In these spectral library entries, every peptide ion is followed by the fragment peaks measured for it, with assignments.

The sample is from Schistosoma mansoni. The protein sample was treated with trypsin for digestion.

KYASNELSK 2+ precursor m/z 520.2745
73.048	18	?
79.874	19	?
82.714	36	?
82.717	18	?
84.082	999	K-NH3 immonium
85.065	15	?
86.097	106	L/I immonium
88.995	22	?
91.058	62	?
99.774	32	?
101.108	67	a1
102.092	17	?
110.072	66	?
112.636	25	?
123.569	13	?
129.102	774	y1-H2O
130.086	61	y1-NH3
136.076	33	Y immonium
147.113	73	y1
149.045	63	?
167.055	168	?
171.077	25	?
175.119	108	?
189.087	91	?
198.757	90	?
198.769	16	?
202.083	13	?
216.134	17	y2-H2O
217.082	32	?
219.371	14	?
234.145	127	y2
247.144	88	?
281.052	14	?
300.062	310	?
303.133	14	?
331.125	24	int(SNE)
344.977	34	?
347.230	26	y3
349.350	17	?
360.030	34	?
402.161	42	int(ASNE)
416.040	39	?
458.553	17	?
475.241	19	?
522.317	189	?
565.228	25	?
597.115	408	?
623.363	36	?
645.134	25	?
677.348	119	y6
680.334	23	?
690.949	131	?
693.321	32	b6
737.405	32	?
748.385	402	y7
762.397	32	?
797.469	45	?
806.417	33	?
824.438	180	?
878.010	30	?
893.433	37	b8
911.448	375	y8
913.895	26	?
1009.590	28	?
Confidence: 99%

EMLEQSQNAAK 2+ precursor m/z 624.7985
87.097	170	?
92.458	116	?
93.361	137	?
96.829	127	?
99.781	267	?
101.071	130	Q immonium
102.055	247	a1
112.646	151	?
119.995	136	?
128.164	168	?
129.102	925	y1-H2O
130.086	156	y1-NH3
147.113	655	y1
147.126	170	?
160.635	116	?
167.081	490	?
168.021	123	?
173.129	149	?
175.725	125	?
185.092	773	?
198.749	121	?
214.525	121	?
215.140	140	?
218.150	147	y2
233.096	999	a2
240.098	169	?
243.134	526	?
260.678	135	?
261.090	653	b2
303.504	373	?
323.466	146	?
327.132	149	?
331.323	152	?
347.746	141	?
356.011	150	?
356.164	171	b3-H2O
358.408	149	?
369.670	150	?
374.177	148	b3
395.330	762	?
395.371	837	?
395.399	354	?
403.233	171	y4
433.530	191	?
618.323	714	y6
729.350	255	y7-NH3
746.379	618	y7
850.918	297	?
875.425	393	y8
925.511	330	?
988.498	404	y9
1249.918	359	?
Confidence: 99%